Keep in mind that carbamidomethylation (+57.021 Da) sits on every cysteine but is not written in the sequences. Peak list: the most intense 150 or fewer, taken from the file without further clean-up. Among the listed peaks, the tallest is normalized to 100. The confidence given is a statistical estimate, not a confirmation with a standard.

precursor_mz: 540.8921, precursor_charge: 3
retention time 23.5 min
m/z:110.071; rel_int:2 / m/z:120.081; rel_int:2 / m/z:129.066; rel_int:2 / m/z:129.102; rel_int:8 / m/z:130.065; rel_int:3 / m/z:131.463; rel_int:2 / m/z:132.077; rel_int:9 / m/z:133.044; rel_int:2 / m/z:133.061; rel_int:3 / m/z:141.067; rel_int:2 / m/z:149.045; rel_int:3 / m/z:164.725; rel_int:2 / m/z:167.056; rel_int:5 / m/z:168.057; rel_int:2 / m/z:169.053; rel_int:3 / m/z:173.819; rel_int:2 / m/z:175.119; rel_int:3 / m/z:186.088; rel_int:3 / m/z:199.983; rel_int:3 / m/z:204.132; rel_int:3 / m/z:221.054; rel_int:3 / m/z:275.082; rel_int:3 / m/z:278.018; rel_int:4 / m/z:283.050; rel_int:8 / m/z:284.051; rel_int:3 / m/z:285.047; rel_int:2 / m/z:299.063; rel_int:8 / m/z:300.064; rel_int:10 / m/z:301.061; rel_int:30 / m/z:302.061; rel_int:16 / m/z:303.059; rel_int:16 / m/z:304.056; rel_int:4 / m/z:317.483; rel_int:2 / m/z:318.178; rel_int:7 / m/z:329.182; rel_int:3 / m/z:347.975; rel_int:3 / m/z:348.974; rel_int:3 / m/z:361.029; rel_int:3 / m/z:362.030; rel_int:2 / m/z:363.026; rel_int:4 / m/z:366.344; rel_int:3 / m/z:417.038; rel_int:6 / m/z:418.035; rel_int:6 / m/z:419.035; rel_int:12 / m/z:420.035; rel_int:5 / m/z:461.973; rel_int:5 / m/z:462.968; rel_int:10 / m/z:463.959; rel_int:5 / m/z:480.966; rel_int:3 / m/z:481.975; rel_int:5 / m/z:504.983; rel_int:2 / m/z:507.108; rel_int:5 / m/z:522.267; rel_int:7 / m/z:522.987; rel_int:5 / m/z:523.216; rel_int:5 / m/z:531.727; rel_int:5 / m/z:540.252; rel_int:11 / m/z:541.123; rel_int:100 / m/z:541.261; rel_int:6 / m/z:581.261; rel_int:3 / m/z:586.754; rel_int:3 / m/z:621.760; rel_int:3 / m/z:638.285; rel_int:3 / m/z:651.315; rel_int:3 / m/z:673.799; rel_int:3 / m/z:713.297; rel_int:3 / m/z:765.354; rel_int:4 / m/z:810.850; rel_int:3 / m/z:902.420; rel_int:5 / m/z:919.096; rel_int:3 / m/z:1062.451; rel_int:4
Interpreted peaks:
y2 +GK	204.132
y4 +GG	318.178
y6 +GF	522.267
y7 +E	651.315
y8 +N	765.354
y9 +H	902.420
y10 +C	1062.451
y10++	531.727
y11++ +V	581.261
y12++ +N	638.285
y13++ +A	673.799
b2 +NC	275.082
y1-H2O	129.102
y10-NH3++	523.216
Imm-H	110.071
Imm-F	120.081
Imm-C(cam)	133.044
Best candidate: NCANVCHNEGFGGGK
Probability correct: 99%
Other candidates: none found
Modifications: only the fixed ones
Chemical formula: C64H97N23O23S2
Theoretical neutral mass: 1619.6569 Da
Error: -1.5 ppm
Bond coverage: 10 of 14
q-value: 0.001
Protein match: Defensin-like protein 1 (PDF2.3, Q9ZUL7)
Organism: Arabidopsis thaliana
Measured neutral mass: 1619.654 Da
Specificity: one end was not made by the enzyme

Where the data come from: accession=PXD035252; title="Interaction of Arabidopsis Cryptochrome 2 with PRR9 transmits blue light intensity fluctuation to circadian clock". The sample was prepared from Arabidopsis thaliana. The study asks how blue light intensity reaches the Arabidopsis circadian clock, showing that CRY2 binds the clock protein PRR9 and limits its phosphorylation. Immunoprecipitation-mass spectrometry of PRR9-GFP from blue-light-exposed transgenic seedlings, in biological replicates, was used to map in vivo PRR9 phosphorylation sites. The enzyme used for digestion was trypsin. Note that the data were acquired on Orbitrap Fusion Lumos with HCD fragmentation.